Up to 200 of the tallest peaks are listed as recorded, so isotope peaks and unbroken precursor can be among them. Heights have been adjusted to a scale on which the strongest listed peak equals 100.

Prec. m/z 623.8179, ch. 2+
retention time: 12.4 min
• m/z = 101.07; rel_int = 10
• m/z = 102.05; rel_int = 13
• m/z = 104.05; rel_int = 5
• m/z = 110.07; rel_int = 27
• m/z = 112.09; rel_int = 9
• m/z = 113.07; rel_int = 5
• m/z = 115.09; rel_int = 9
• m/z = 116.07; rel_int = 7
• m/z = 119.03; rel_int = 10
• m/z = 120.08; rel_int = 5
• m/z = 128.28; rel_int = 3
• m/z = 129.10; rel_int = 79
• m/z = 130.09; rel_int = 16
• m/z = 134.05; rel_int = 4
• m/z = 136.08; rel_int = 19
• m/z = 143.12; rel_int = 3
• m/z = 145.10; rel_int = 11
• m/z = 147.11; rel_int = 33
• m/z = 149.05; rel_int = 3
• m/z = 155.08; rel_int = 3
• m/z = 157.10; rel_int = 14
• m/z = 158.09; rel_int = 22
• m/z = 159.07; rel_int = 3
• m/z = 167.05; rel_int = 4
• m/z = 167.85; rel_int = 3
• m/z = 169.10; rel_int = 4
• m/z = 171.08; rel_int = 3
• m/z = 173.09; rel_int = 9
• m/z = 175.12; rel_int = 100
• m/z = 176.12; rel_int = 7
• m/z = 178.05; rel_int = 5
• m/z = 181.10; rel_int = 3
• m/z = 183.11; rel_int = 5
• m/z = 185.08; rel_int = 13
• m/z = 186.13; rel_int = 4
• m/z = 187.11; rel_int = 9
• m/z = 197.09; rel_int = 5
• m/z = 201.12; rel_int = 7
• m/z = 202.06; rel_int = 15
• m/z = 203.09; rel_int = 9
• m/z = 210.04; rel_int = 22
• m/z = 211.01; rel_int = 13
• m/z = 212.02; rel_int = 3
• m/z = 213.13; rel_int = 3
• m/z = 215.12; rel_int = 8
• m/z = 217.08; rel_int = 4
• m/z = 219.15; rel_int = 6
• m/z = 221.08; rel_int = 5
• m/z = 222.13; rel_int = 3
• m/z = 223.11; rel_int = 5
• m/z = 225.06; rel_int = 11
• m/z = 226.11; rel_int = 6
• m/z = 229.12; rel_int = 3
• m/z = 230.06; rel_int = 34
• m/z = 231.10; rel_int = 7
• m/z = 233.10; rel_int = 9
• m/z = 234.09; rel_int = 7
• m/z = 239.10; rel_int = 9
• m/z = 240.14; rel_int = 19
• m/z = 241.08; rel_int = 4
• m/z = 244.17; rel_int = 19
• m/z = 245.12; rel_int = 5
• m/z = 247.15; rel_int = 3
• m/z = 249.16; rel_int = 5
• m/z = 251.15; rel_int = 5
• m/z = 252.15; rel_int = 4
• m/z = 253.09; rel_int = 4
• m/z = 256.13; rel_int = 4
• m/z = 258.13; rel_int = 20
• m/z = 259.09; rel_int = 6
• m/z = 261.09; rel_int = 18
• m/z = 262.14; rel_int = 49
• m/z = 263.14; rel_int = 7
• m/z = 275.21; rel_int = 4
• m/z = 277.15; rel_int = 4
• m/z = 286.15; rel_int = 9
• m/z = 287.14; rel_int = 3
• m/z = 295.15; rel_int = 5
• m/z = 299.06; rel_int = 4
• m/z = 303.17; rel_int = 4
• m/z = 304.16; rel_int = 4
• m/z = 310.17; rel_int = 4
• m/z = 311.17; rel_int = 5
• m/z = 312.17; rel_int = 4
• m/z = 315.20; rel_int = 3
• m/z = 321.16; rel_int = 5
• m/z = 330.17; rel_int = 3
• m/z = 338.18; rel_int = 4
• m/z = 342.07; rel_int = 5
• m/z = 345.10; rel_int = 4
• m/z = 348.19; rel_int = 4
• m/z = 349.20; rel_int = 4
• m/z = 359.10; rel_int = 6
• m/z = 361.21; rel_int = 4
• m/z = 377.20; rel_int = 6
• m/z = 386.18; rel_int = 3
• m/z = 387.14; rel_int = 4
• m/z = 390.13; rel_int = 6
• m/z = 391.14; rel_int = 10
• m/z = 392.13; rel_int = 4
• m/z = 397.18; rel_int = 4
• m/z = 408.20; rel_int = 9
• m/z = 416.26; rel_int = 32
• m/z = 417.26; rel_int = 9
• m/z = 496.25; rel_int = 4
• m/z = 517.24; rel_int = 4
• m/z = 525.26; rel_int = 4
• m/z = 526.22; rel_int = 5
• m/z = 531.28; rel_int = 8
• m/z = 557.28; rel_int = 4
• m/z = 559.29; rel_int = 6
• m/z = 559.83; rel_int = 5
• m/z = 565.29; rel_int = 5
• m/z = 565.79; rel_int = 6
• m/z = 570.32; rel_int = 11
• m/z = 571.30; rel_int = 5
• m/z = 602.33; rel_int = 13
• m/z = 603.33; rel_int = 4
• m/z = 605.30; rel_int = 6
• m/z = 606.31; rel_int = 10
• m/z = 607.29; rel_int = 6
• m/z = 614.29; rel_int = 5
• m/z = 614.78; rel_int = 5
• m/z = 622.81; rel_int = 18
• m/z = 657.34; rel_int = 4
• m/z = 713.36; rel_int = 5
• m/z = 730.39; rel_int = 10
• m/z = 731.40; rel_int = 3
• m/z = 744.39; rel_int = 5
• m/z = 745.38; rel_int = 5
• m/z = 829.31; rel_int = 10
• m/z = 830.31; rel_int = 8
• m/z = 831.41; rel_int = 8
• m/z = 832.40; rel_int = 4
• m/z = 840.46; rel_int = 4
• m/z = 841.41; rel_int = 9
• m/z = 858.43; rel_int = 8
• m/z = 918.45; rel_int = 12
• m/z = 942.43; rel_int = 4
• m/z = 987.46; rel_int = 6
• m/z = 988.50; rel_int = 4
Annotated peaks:
129.10  a2+
147.11  y1+
157.10  b2+
244.17  y2+
311.17  b4-H2O+
315.20  y3+
570.32  y6+
744.39  y8+
831.41  y9+
918.45  y10+
Match: GVTASSSSPASAPK (90%)
Formula: C51H87N15O21 | Calculated mass: 1245.6201 Da | Error: +0.9 ppm | Intensity explained: 15% | Bonds covered: 8 of 13 | Source protein: Neural cell adhesion molecule 1 (Ncam1, P13595) | Protein positions: 880-893 | Precursor neutral mass: 1245.621 Da | Residues the ladder does not order: G1-V2, T3-A4, P9-S11

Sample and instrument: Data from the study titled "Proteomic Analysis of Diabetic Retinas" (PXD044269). Sample species: Mus musculus. Recorded for this sample: strain: C57BL/6J; material: retina; extract: global proteome (no glycan enrichment). Protein cleavage by trypsin. Instrument | LTQ Orbitrap Velos.